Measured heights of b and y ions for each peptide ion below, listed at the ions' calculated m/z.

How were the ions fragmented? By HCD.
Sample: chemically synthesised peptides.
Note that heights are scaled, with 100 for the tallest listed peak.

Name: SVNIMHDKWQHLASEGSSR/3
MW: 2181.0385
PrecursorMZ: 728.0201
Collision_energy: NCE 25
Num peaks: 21
175.119 25 y1
187.108 23 b2
301.151 53 b3
406.204 21 y4
414.235 29 b4
472.233 32 y9(2+)
622.279 39 y6
682.334 14 b6
688.830 42 b11(2+)
693.316 96 y7
745.372 100 b12(2+)
750.863 18 y13(2+)
780.891 46 b13(2+)
797.361 14 b7
806.400 45 y8
819.393 81 y14(2+)
884.913 88 y15(2+)
941.455 20 y16(2+)
943.459 26 y9
998.476 60 y17(2+)
1239.594 22 b10

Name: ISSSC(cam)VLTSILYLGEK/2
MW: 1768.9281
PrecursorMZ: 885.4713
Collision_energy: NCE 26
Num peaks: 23
147.113 10 y1
201.123 22 b2
276.155 5 y2
333.177 47 y3
375.187 6 b4
446.261 28 y4
535.218 12 b5
609.324 38 y5
634.286 36 b6
698.381 6 y12(2+)
722.408 30 y6
747.371 18 b7
785.413 6 y14(2+)
828.929 6 y15(2+)
835.492 21 y7
848.418 7 b8
922.524 53 y8
1023.572 89 y9
1136.656 100 y10
1235.725 36 y11
1395.755 17 y12
1482.787 11 y13
1569.819 10 y14

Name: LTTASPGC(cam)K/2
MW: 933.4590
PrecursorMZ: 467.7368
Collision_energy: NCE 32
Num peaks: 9
147.113 24 y1
215.139 18 b2
307.143 16 y2
364.165 18 y3
461.218 96 y4
548.250 43 y5
619.287 40 y6
720.334 100 y7
821.382 36 y8